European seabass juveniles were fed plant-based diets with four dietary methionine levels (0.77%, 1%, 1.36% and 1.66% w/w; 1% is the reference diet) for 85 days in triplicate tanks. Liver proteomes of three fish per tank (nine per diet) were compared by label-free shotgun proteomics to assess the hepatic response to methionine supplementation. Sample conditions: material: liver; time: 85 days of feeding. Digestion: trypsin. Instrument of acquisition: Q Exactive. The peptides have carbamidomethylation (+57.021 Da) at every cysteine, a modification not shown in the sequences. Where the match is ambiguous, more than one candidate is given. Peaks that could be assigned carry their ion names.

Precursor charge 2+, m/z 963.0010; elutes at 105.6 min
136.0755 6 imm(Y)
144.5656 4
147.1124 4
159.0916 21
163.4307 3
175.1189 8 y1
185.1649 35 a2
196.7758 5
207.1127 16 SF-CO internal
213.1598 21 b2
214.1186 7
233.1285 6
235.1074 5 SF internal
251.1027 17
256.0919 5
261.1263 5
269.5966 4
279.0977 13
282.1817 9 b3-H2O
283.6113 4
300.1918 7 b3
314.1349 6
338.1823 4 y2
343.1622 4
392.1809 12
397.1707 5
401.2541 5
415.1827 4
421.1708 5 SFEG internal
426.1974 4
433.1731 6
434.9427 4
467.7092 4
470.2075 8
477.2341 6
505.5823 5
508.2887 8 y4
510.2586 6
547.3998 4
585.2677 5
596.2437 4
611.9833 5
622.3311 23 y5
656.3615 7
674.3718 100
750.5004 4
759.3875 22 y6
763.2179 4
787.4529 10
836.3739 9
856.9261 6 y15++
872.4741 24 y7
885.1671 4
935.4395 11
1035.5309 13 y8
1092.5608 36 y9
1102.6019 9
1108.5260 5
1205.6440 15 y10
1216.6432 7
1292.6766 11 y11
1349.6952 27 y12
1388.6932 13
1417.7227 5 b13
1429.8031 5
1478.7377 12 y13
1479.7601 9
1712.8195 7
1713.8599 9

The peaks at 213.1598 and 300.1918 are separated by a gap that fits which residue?
The spacing comes out at 87.0320. That corresponds to serine (S), residue mass 87.0320.

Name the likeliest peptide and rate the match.
1) LVSFEGSLGYLHNGLYR, confident

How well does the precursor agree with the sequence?
theoretical_mz=962.9994; error=+1.6 ppm.

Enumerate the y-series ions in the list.
y1, y2, y4, y5, y6, y7, y8, y9, y10, y11, y12, y13 and y15.